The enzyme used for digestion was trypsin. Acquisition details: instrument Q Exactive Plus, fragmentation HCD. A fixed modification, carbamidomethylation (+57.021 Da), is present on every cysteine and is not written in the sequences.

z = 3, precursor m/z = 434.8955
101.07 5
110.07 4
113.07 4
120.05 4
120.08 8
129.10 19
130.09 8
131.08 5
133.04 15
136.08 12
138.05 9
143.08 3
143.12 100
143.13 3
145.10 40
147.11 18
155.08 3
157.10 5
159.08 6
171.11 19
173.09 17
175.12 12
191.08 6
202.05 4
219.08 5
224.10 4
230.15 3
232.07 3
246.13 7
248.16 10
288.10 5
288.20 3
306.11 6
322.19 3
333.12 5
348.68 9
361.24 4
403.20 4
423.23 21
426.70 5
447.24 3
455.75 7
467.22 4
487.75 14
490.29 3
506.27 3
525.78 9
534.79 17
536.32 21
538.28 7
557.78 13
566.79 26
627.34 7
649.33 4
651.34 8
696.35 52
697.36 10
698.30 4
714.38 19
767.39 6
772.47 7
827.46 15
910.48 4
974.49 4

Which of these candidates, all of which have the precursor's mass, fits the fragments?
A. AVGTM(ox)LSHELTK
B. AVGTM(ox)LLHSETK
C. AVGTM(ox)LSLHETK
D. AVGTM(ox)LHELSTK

A
Count of matched b and y ions: 12 for A, 9 for B, 10 for C and 9 for D.

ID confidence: 99%
Assigned peaks:
ion	m/z
y1	147.11
y2	248.16
y3	361.24
y4	490.29
y5	627.34
y6	714.38
y7	827.46
y8	974.49
y8(2+)	487.75
y9(2+)	538.28
y10(2+)	566.79
b2	171.11
y1-H2O	129.10
y1-NH3	130.09
y2-H2O	230.15
y8-CH4SO(2+)	455.75
y9-CH4SO(2+)	506.27
y10-CH4SO(2+)	534.79
y10-H2O(2+)	557.78
a2	143.12
int(GT-CO)	131.08
int(VG)	157.10
int(GT)	159.08
int(GTM(ox)-H2O)	288.10
int(GTM(ox))	306.11
int(LSHE)	467.22
H immonium	110.07